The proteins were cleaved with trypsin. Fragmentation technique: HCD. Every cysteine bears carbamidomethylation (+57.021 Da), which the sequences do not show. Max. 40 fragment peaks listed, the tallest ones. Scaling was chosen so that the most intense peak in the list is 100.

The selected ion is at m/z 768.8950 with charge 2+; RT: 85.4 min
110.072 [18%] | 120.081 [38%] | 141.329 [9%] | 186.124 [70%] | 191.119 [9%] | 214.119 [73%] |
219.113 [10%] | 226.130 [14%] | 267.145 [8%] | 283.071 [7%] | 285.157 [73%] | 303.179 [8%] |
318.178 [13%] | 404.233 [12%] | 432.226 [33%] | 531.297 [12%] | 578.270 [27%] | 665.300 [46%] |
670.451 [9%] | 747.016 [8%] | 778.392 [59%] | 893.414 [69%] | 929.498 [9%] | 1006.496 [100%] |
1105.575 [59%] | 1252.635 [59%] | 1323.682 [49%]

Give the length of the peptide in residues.
Number of residues: 15.

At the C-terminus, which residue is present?
Arginine, symbol R.

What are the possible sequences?
NVAFVIDISGSMAGR
Estimated confidence: 0.99

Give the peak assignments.
mz,ion
1006.496,y10
214.119,b2
285.157,b3
186.124,a2
893.414,y9
778.392,y8
1105.575,y11
1252.635,y12
1323.682,y13
665.300,y7
120.081,imm. F
432.226,b4
578.270,y6
404.233,a4
531.297,b5
219.113,int AF
191.119,int AF-CO
267.145,b3-H2O
303.179,y3

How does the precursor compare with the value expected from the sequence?
The computed m/z is 768.8956; the error is therefore -0.8 ppm.

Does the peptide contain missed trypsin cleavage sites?
Missed sites: 0.